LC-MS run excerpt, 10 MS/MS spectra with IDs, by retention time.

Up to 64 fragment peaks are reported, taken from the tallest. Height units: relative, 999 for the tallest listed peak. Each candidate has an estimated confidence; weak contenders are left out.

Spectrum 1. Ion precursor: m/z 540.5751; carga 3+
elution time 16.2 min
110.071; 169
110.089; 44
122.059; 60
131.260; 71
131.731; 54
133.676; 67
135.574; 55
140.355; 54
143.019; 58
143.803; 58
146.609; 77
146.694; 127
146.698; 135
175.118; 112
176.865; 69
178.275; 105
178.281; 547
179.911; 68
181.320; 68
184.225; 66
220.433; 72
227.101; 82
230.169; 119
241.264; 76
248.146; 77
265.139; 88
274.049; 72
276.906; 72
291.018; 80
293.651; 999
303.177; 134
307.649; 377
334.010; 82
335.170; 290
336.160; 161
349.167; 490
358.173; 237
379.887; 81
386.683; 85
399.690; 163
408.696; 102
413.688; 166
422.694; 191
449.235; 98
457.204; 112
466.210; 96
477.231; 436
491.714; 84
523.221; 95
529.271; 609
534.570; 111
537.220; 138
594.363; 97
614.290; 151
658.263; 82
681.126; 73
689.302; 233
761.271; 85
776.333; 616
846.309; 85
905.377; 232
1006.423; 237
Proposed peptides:
#1 (+229.16)-SC(+57.02)HTESC(+57.02)PEGAR - 0.99
Interpreted peaks: 776.333 (y7), 529.271 (y5), 349.167 (b4-H2O++), 477.231 (b2), 307.649 (b3++), 358.173 (b4++), 1006.423 (y9), 689.302 (y6), 905.377 (y8), 422.694 (b5++), 110.071 (immonium H), 413.688 (b5-H2O++), 614.290 (b3), 537.220 (b7-H2O++), 303.177 (y3), 230.169 (whole tag), 457.204 (b6-H2O++), 175.118 (y1), 534.570 (p-H2O+++), 449.235 (a2), 466.210 (b6++), 265.139 (y5++), 227.101 (int. PE)

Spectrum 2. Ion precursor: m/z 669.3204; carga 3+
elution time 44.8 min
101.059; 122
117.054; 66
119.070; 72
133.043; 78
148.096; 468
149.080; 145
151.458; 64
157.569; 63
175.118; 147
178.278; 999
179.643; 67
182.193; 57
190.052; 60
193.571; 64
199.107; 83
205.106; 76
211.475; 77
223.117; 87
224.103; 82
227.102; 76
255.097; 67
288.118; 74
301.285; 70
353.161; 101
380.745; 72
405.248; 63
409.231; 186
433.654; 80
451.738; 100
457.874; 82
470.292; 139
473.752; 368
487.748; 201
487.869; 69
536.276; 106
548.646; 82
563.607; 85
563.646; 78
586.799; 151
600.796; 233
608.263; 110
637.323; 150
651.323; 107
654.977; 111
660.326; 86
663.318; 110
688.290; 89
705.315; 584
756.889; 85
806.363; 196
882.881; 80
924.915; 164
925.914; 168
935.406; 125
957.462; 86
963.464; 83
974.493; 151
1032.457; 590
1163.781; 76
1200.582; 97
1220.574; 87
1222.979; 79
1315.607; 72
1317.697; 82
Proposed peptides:
#1 (+229.16)-RTPTC(+57.02)EPETPLC(+57.02)C(+57.02)R - 0.90
Interpreted peaks: 1032.457 (y8), 705.315 (y5), 600.796 (b8++), 487.748 (b6++), 806.363 (y6), 974.493 (b6), 175.118 (y1), 470.292 (b2-NH3), 935.406 (y7), 608.263 (y4), 663.318 (p-H2O+++), 651.323 (b9++), 536.276 (b7++), 353.161 (y5++), 1200.582 (b8), 688.290 (y5-NH3), 957.462 (b6-NH3), 133.043 (immonium C(cam))

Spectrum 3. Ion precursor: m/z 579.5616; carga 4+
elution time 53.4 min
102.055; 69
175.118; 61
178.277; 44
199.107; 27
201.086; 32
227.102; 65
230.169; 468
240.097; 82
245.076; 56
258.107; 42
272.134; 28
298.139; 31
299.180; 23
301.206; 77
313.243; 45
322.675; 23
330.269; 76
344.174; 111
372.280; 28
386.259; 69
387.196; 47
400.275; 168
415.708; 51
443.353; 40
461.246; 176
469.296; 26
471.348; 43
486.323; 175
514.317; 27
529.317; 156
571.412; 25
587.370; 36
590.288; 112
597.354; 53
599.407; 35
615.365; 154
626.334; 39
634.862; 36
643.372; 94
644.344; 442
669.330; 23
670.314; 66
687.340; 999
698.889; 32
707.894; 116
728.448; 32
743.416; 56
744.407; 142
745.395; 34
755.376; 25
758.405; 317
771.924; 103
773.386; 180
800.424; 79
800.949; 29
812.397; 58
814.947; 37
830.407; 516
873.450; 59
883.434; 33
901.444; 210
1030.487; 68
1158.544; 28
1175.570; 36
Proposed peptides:
#1 (+229.16)-AVEDEGAEQK(+229.16)IPEATNR - 0.99
Interpreted peaks: 687.340 (y6), 830.407 (b6), 230.169 (whole tag), 644.344 (b4), 758.405 (b10++), 901.444 (b7), 773.386 (b5), 461.246 (y4), 486.323 (int. QK(+229.16)), 400.275 (b2), 529.317 (b3), 615.365 (int. EQK(+229.16)), 707.894 (y10++), 590.288 (y5), 344.174 (y6++), 771.924 (y12++), 643.372 (y9++), 240.097 (int. EQ-H2O), 800.424 (y7), 301.206 (b1), 102.055 (immonium E), 1030.487 (b8), 670.314 (y6-NH3), 227.102 (int. PE), 175.118 (y1), 873.450 (a7), 812.397 (b6-H2O), 743.416 (y11++), 245.076 (int. ED), 597.354 (int. EQK(+229.16)-H2O), 471.348 (int. K(+229.16)I), 258.107 (int. EQ), 443.353 (int. K(+229.16)I-CO), 626.334 (b4-H2O), 814.947 (b11++), 634.862 (y9-NH3++), 599.407 (int. QK(+229.16)I), 745.395 (a5), 883.434 (b7-H2O), 698.889 (y10-H2O++), 728.448 (int. EQK(+229.16)I), 201.086 (int. AE), 298.139 (int. PEA), 272.134 (y2-NH3), 372.280 (a2), 1158.544 (b9), 199.107 (int. PE-CO), 755.376 (b5-H2O), 669.330 (y6-H2O)

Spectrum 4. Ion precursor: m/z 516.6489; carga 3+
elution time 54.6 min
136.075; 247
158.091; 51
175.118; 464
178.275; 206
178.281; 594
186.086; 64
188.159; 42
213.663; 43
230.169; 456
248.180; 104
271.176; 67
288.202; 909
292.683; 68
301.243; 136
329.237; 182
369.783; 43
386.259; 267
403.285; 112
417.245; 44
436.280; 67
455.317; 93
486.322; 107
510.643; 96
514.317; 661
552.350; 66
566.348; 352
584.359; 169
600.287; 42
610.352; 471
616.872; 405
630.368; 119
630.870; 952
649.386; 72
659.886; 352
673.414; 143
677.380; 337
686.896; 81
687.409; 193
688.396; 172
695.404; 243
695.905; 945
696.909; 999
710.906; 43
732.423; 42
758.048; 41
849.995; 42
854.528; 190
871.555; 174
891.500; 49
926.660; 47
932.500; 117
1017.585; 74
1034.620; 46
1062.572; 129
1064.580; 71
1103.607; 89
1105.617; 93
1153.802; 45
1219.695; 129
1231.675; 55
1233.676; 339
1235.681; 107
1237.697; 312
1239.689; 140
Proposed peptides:
#1 (+229.16)-VGQYPK(+229.16)ELR - 0.99
Interpreted peaks: 630.870 (b7++), 288.202 (y2), 514.317 (b3), 610.352 (y8++), 175.118 (y1), 230.169 (whole tag), 566.348 (b6++), 677.380 (b4), 386.259 (b2), 136.075 (immonium Y), 687.409 (b8++), 854.528 (y5-NH3), 329.237 (b1), 871.555 (y5), 584.359 (int. PK(+229.16)E), 301.243 (a1), 1219.695 (y8), 486.322 (a3), 510.643 (p-H2O+++), 455.317 (int. PK(+229.16)), 1017.585 (y6-NH3), 649.386 (a4), 271.176 (y2-NH3), 436.280 (y5++), 186.086 (int. GQ), 158.091 (y1-NH3), 1034.620 (y6), 417.245 (y3)

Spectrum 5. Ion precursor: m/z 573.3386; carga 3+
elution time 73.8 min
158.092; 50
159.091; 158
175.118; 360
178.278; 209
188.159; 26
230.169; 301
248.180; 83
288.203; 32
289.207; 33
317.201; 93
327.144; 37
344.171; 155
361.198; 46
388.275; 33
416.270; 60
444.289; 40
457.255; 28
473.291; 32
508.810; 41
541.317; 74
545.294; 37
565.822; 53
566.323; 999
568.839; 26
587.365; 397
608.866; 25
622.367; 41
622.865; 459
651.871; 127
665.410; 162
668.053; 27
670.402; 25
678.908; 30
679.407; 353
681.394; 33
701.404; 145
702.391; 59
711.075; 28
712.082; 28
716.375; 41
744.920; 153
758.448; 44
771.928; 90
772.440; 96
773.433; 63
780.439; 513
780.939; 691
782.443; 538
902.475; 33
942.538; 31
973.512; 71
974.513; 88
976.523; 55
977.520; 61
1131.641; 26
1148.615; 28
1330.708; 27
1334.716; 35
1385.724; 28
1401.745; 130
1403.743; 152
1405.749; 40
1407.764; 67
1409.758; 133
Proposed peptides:
#1 (+229.16)-SVGGK(+229.16)EDLIWR - 0.99
Interpreted peaks: 566.323 (b7++), 622.865 (b8++), 587.365 (y4), 175.118 (y1), 679.407 (b9++), 230.169 (whole tag), 159.091 (immonium W), 344.171 (y2-NH3), 701.404 (y10++), 651.871 (y9++), 772.440 (b10++), 317.201 (b1), 416.270 (b2), 702.391 (y5), 158.092 (y1-NH3), 361.198 (y2), 508.810 (b6++), 444.289 (b5++), 289.207 (a1), 388.275 (a2), 473.291 (b3), 457.255 (y3-NH3), 1131.641 (b7), 670.402 (b9-H2O++)

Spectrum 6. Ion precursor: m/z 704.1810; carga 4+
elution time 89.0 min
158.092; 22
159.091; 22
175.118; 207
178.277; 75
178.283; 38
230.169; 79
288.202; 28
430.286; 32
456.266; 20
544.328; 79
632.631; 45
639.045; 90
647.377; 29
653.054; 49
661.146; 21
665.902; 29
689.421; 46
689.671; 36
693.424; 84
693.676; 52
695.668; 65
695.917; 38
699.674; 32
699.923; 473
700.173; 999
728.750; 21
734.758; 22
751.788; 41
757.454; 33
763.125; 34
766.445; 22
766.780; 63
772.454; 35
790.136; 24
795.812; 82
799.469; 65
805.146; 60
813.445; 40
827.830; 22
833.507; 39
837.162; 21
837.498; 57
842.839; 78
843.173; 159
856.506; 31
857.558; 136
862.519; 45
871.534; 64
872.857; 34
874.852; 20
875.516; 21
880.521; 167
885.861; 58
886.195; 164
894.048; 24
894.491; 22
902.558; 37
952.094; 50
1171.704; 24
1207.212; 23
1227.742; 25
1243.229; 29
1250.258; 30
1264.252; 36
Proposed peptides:
#1 (+229.16)-SLNPNRVTFK(+229.16)ANRPFLVLIR - 0.90
Interpreted peaks: 700.173 (p-NH3++++ isotope), 699.923 (p-NH3++++), 175.118 (y1), 843.173 (b18+++ isotope), 857.558 (y7), 230.169 (whole tag), 544.328 (b3), 842.839 (b18+++), 805.146 (b17+++), 952.094 (y14++), 653.054 (b13+++), 902.558 (y13++), 699.674 (p-H2O++++), 430.286 (b2), 288.202 (y2), 894.048 (y13-NH3++), 1207.212 (b17++), 894.491 (b6-NH3), 158.092 (y1-NH3), 456.266 (b6++)

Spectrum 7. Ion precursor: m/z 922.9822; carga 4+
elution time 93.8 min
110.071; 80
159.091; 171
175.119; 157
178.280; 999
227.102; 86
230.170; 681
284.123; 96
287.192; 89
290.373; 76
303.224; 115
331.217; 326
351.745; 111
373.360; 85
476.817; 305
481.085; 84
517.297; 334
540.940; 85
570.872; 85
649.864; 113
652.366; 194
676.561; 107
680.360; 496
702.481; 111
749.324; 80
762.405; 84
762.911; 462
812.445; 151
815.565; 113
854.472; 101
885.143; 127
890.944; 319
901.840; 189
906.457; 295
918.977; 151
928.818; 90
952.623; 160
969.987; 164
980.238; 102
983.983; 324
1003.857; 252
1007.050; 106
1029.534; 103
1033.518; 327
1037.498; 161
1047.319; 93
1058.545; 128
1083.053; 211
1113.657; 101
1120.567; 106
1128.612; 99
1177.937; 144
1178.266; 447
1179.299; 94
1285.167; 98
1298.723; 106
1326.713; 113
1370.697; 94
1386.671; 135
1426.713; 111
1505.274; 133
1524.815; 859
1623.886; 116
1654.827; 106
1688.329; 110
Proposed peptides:
#1 (+229.16)-TWYPEMPK(+229.16)C(+57.02)EWVVPEGC(+57.02)EHILK(+229.16)GR - 0.99
Interpreted peaks: 1524.815 (y11), 230.170 (whole tag), 680.360 (b3), 762.911 (y11++), 517.297 (b2), 1033.518 (b12++), 331.217 (b1), 983.983 (b11++), 890.944 (b10++), 476.817 (y6++), 906.457 (b5), 1003.857 (y21+++), 1083.053 (b13++), 652.366 (a3), 159.091 (immonium W), 1037.498 (b6), 952.623 (y6), 175.119 (y1), 812.445 (y12++), 1505.274 (y21++), 1623.886 (y12), 303.224 (a1), 649.864 (y9++), 815.565 (y5), 1326.713 (y18++), 702.481 (y4), 351.745 (y4++), 1298.723 (y9), 1029.534 (int. PK(+229.16)C(+57.02)EWV), 284.123 (int. PEG), 227.102 (int. PE), 110.071 (immonium H)

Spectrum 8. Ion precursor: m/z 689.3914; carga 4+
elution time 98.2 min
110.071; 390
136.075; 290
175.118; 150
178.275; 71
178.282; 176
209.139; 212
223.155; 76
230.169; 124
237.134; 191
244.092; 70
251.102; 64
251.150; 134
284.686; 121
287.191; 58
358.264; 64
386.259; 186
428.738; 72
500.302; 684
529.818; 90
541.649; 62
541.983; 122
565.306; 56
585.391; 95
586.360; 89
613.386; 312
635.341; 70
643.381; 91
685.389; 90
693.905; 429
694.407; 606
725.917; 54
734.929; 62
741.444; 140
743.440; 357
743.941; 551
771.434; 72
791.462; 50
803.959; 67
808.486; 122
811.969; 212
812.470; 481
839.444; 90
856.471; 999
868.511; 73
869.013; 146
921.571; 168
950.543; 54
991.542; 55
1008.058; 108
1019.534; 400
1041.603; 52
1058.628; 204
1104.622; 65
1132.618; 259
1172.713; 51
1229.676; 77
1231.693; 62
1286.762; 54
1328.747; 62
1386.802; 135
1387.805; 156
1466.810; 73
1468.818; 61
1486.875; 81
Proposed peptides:
#1 (+229.16)-GVNLQDYLHVTNIHLFK(+229.16)ER - 0.99
Interpreted peaks: 856.471 (b6), 500.302 (b3), 694.407 (y9++ isotope), 743.941 (y10++ isotope), 693.905 (y9++), 1019.534 (b7), 110.071 (immonium H), 743.440 (y10++), 613.386 (b4), 136.075 (immonium Y), 1132.618 (b8), 209.139 (int. HV-CO), 811.969 (y11++), 1058.628 (y6), 237.134 (int. HV), 386.259 (b2), 921.571 (y5), 1387.805 (y9 isotope), 175.118 (y1), 869.013 (y12++ isotope), 741.444 (b5), 1386.802 (y9), 251.150 (int. LH), 230.169 (whole tag), 808.486 (y4), 585.391 (a4), 643.381 (y8++), 685.389 (y9-NH3++), 839.444 (b6-NH3), 529.818 (y6++), 586.360 (y7++), 223.155 (int. LH-CO), 868.511 (y12++), 244.092 (int. QD), 635.341 (b9++), 1104.622 (a8), 358.264 (a2), 734.929 (y10-NH3++), 541.649 (y11+++), 287.191 (b1), 991.542 (a7), 1041.603 (y6-NH3), 791.462 (y4-NH3)

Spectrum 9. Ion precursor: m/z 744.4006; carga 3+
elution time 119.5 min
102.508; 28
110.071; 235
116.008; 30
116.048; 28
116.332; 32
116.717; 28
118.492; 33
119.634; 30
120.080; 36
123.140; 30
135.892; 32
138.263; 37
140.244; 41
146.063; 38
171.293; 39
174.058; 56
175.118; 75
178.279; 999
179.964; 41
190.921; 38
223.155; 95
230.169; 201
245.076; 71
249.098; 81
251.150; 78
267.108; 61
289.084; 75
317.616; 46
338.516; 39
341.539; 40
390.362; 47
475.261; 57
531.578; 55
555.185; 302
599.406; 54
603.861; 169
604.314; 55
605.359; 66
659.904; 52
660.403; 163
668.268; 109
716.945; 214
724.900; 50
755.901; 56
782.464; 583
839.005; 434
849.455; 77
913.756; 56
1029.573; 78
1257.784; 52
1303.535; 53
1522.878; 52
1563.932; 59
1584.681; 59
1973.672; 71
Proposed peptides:
#1 (+42.01)-MDEHLMLLK(+229.16)QFVSNVR - 0.99
Interpreted peaks: 782.464 (y11++), 839.005 (y12++), 555.185 (b4), 110.071 (immonium H), 716.945 (y10++), 230.169 (whole tag), 603.861 (y8++), 660.403 (y9++), 668.268 (b5), 223.155 (int. HL-CO), 249.098 (int. EH-H2O), 251.150 (int. HL), 1029.573 (y15++), 849.455 (y7), 175.118 (y1), 289.084 (b2), 245.076 (int. DE), 605.359 (y13+++), 267.108 (int. EH), 1563.932 (y11), 475.261 (y4), 174.058 (b1), 755.901 (b10++), 599.406 (int. LK(+229.16)Q), 146.063 (a1), 120.080 (immonium F)

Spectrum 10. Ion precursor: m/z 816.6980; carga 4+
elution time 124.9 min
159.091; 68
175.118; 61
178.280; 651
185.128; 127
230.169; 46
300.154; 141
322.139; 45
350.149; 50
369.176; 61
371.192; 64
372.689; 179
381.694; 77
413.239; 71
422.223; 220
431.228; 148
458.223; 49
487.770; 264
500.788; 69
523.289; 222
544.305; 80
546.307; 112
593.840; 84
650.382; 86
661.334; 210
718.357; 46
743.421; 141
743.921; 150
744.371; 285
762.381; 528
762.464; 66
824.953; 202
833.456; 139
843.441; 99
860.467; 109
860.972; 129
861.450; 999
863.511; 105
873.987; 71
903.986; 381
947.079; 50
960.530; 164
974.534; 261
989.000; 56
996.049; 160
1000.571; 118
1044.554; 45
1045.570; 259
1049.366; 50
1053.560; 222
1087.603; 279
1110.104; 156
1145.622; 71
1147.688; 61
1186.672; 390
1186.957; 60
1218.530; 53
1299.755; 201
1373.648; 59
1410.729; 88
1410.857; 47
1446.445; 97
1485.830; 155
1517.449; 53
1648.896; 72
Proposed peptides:
#1 (+229.16)-STQDTVIALDALSAYWIVSHTTK(+229.16)ER - 0.99
Interpreted peaks: 861.450 (b6), 762.381 (b5), 1186.672 (y8), 903.986 (y13++), 744.371 (b5-H2O), 1087.603 (y7), 974.534 (b7), 1045.570 (b8), 1053.560 (y16++), 661.334 (b4), 824.953 (y11++), 1299.755 (y9), 960.530 (y14++), 996.049 (y15++), 1110.104 (y17++), 1485.830 (y10), 743.921 (y10++ isotope), 300.154 (int. ALD), 743.421 (y10++), 833.456 (a6), 860.972 (y12++ isotope), 185.128 (int. IA), 1000.571 (y6), 546.307 (b3), 860.467 (y12++), 863.511 (y5), 843.441 (b6-H2O), 650.382 (y9++), 593.840 (y8++), 544.305 (y7++), 1648.896 (y11), 1145.622 (y18++), 413.239 (int. IALD), 500.788 (y6++), 159.091 (immonium W), 762.464 (y4), 371.192 (int. ALDA), 175.118 (y1), 350.149 (int. YW), 230.169 (whole tag), 1044.554 (y16-H2O++), 322.139 (int. SAY)

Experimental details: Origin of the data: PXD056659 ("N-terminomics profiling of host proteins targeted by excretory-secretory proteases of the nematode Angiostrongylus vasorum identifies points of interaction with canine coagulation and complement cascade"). Species listed for the study: Canis lupus familiaris and Angiostrongylus vasorum. The protease used was trypsin. Instrument: Orbitrap Fusion Lumos; fragmentation: HCD.